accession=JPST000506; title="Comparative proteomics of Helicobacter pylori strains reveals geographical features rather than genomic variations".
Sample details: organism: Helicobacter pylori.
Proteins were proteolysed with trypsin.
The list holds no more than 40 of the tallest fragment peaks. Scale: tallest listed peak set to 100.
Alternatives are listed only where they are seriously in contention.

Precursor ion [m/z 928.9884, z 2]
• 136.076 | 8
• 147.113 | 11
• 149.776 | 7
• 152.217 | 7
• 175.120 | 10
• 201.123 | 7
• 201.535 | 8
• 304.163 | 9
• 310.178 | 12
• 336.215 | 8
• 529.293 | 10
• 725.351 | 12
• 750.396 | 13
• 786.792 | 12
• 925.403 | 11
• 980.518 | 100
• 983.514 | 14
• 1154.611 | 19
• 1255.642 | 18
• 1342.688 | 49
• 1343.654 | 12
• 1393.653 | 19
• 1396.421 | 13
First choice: VGSTGLSTGPHLHFGVYK
Certainty: 90%
Modifications: none | Calculated mass: 1855.9581 Da | Precursor neutral mass: 1855.962 Da | Order taken from the database: V1-L6, G9-L12, H13-V16
Fragment matches:
• 136.076 | 8 [imm. Y]
• 147.113 | 11 [y1]
• 149.776 | 7 [?]
• 152.217 | 7 [?]
• 175.120 | 10 [?]
• 201.123 | 7 [?]
• 201.535 | 8 [?]
• 304.163 | 9 [?]
• 310.178 | 12 [y2]
• 336.215 | 8 [?]
• 529.293 | 10 [?]
• 725.351 | 12 [?]
• 750.396 | 13 [y6]
• 786.792 | 12 [?]
• 925.403 | 11 [?]
• 980.518 | 100 [?]
• 983.514 | 14 [y8-NH3]
• 1154.611 | 19 [y10]
• 1255.642 | 18 [y11]
• 1342.688 | 49 [y12]
• 1343.654 | 12 [?]
• 1393.653 | 19 [?]
• 1396.421 | 13 [?]